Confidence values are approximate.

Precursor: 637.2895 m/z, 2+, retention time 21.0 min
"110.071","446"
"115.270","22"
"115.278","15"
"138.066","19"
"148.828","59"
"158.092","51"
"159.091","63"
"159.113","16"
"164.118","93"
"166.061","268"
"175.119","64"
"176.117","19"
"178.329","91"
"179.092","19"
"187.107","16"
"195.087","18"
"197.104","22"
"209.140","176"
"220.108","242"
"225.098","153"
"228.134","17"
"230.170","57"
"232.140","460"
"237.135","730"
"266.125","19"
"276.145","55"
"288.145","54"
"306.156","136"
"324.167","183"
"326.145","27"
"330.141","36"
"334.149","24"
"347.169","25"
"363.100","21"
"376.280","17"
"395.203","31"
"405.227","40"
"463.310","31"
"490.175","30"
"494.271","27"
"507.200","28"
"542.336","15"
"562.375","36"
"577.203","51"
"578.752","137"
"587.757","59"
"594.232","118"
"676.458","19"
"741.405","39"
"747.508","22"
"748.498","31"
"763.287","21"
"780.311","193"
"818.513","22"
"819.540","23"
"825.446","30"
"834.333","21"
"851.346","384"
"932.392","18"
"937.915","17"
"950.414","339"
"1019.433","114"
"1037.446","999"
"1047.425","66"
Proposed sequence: VHSVAWSC[Carbamidomethyl]DGR (prob. 99%)
PTMs: carbamidomethylation on C8
Molecular formula: C53H80N18O17S
Theoretical neutral mass: 1272.5670 Da
Mass error: -2.0 ppm
Intensity explained: 77%
Peak labels:
"110.071","446" [H immonium]
"115.270","22" [n/a]
"115.278","15" [n/a]
"138.066","19" [n/a]
"148.828","59" [n/a]
"158.092","51" [y1-NH3]
"159.091","63" [W immonium]
"159.113","16" [SV-CO internal]
"164.118","93" [n/a]
"166.061","268" [n/a]
"175.119","64" [y1]
"176.117","19" [n/a]
"178.329","91" [n/a]
"179.092","19" [n/a]
"187.107","16" [SV internal]
"195.087","18" [n/a]
"197.104","22" [HS-CO internal]
"209.140","176" [a2]
"220.108","242" [n/a]
"225.098","153" [HS internal]
"228.134","17" [n/a]
"230.170","57" [n/a]
"232.140","460" [y2]
"237.135","730" [b2]
"266.125","19" [n/a]
"276.145","55" [n/a]
"288.145","54" [n/a]
"306.156","136" [b3-H2O]
"324.167","183" [b3]
"326.145","27" [n/a]
"330.141","36" [y3-NH3]
"334.149","24" [n/a]
"347.169","25" [y3]
"363.100","21" [SC[Carbamidomethyl]D internal]
"376.280","17" [n/a]
"395.203","31" [HSVA internal]
"405.227","40" [b4-H2O]
"463.310","31" [n/a]
"490.175","30" [y4-NH3]
"494.271","27" [b5]
"507.200","28" [y4]
"542.336","15" [n/a]
"562.375","36" [n/a]
"577.203","51" [y5-NH3]
"578.752","137" [y10-H2O^2]
"587.757","59" [y10^2]
"594.232","118" [y5]
"676.458","19" [n/a]
"741.405","39" [n/a]
"747.508","22" [n/a]
"748.498","31" [n/a]
"763.287","21" [y6-NH3]
"780.311","193" [y6]
"818.513","22" [n/a]
"819.540","23" [n/a]
"825.446","30" [n/a]
"834.333","21" [n/a]
"851.346","384" [y7]
"932.392","18" [n/a]
"937.915","17" [n/a]
"950.414","339" [y8]
"1019.433","114" [y9-H2O]
"1037.446","999" [y9]
"1047.425","66" [n/a]

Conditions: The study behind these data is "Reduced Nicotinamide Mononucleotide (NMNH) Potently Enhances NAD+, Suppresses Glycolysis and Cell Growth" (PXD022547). The sample was obtained from Homo sapiens. Proteins were proteolysed with trypsin. Precursors were fragmented using HCD; instrument: Orbitrap Fusion Lumos.